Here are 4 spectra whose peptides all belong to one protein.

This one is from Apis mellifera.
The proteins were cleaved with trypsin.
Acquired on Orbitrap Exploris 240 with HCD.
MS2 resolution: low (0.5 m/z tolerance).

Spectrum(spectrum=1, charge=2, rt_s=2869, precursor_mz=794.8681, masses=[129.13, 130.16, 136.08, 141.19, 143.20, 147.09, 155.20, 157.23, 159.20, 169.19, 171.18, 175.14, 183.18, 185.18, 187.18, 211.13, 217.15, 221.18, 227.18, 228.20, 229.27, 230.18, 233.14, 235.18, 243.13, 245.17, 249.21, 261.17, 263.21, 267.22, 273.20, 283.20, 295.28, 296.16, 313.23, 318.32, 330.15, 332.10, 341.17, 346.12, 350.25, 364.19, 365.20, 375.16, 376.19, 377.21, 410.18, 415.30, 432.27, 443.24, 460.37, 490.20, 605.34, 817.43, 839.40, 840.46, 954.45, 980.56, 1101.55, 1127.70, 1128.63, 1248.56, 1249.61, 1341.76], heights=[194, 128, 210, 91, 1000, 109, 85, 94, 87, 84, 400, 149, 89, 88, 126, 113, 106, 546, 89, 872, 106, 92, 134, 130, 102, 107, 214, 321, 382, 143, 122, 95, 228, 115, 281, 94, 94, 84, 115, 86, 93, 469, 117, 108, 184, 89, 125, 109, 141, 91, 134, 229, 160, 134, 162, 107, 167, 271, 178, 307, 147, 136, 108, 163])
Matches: {"GLGIFFDSFDNDNK": "firm"}
Fragment annotation:
m/z 129.13: y1-H2O
m/z 143.20: a2
m/z 147.09: y1
m/z 171.18: b2
m/z 228.20: b3
m/z 243.13: y2-H2O
m/z 261.17: y2
m/z 313.23: a4
m/z 341.17: b4
m/z 376.19: y3
m/z 460.37: a5
m/z 490.20: y4
m/z 605.34: y5
m/z 839.40: y7
m/z 840.46: y7 iso1
m/z 954.45: y8
m/z 1101.55: y9
m/z 1248.56: y10
m/z 1249.61: y10 iso1

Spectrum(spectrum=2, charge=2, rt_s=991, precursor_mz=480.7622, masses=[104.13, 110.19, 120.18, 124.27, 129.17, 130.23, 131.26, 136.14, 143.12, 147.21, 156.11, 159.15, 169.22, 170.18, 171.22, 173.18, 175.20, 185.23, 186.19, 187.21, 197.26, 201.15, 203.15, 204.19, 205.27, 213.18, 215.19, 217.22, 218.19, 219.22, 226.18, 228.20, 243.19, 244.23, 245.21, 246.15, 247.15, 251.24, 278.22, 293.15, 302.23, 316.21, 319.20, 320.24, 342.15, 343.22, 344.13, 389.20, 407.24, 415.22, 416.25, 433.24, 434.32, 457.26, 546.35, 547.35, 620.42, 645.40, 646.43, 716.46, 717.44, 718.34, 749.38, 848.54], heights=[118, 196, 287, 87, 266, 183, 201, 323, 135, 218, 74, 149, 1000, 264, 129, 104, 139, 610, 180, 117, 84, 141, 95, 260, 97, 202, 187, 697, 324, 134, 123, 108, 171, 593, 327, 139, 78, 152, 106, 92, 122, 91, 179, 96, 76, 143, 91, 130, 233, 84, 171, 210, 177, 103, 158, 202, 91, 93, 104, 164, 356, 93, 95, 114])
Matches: {"IMAVLNDGK": "firm"}
Fragment annotation:
m/z 104.13: imm(M)
m/z 129.17: y1-H2O
m/z 147.21: y1
m/z 204.19: y2
m/z 217.22: a2
m/z 302.23: y3-NH3
m/z 316.21: b3
m/z 319.20: y3
m/z 415.22: b4 or y4-H2O
m/z 416.25: y4-NH3
m/z 433.24: y4
m/z 546.35: y5
m/z 645.40: y6
m/z 716.46: y7

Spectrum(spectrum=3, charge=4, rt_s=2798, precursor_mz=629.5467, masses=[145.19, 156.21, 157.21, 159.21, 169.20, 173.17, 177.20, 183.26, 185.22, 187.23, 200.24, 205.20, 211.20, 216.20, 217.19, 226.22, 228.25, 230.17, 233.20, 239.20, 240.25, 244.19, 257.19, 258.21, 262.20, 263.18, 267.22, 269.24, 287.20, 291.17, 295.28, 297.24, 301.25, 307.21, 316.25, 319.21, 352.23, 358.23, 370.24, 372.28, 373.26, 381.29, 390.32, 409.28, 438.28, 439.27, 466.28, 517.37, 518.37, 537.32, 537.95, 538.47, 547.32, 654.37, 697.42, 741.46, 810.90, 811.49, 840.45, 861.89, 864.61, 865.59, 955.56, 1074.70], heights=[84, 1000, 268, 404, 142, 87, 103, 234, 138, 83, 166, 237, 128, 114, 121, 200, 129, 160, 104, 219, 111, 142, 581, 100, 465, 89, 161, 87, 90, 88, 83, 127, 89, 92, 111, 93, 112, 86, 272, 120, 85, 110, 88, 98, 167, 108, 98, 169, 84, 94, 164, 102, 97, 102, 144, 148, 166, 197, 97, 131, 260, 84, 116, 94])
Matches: {"GGFFGVSAATGGLADDHDVSHFLTH": "firm"}
Fragment annotation:
m/z 156.21: y1
m/z 239.20: y2-H2O
m/z 244.19: b3-H2O
m/z 257.19: y2
m/z 262.20: b3
m/z 352.23: y3-H2O
m/z 370.24: y3
m/z 381.29: a4
m/z 409.28: b4
m/z 438.28: a5
m/z 466.28: b5
m/z 517.37: y4
m/z 537.32: a6
m/z 654.37: y5
m/z 697.42: y12(2+)
m/z 741.46: y6
m/z 810.90: y15(2+)
m/z 840.45: y7
m/z 955.56: y8

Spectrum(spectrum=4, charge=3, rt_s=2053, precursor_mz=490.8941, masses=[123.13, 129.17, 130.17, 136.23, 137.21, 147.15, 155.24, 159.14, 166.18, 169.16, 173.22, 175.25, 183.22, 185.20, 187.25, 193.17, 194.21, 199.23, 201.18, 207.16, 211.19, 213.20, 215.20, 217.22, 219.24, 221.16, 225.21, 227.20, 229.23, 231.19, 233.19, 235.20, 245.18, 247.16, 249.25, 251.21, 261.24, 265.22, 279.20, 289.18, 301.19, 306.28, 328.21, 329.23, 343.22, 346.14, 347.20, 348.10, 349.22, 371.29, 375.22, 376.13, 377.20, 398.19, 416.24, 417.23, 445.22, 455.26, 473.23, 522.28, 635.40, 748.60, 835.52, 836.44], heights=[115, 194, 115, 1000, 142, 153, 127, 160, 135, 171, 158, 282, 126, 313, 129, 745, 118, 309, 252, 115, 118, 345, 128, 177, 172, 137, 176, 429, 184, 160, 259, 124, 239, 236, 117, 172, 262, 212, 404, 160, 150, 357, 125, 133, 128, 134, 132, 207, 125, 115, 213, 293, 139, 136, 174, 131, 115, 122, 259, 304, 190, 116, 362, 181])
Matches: {"GYDYHSLISEMR": "firm"}
Fragment annotation:
m/z 136.23: imm(Y)
m/z 175.25: y1
m/z 193.17: a2
m/z 221.16: b2
m/z 289.18: y2-NH3
m/z 306.28: y2
m/z 522.28: y4
m/z 635.40: y5
m/z 835.52: y7

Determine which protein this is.
Protein ERGIC-53 (550798, A0A7M7LRS3).

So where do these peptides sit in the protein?
GLGIFFDSFDNDNK (133-146), IMAVLNDGK (152-160), GGFFGVSAATGGLADDHDVSHFLTH (228-252), GYDYHSLISEMR (429-440).

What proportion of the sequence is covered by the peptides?
Residues covered: 60; residues in the protein: 504; coverage: 12%.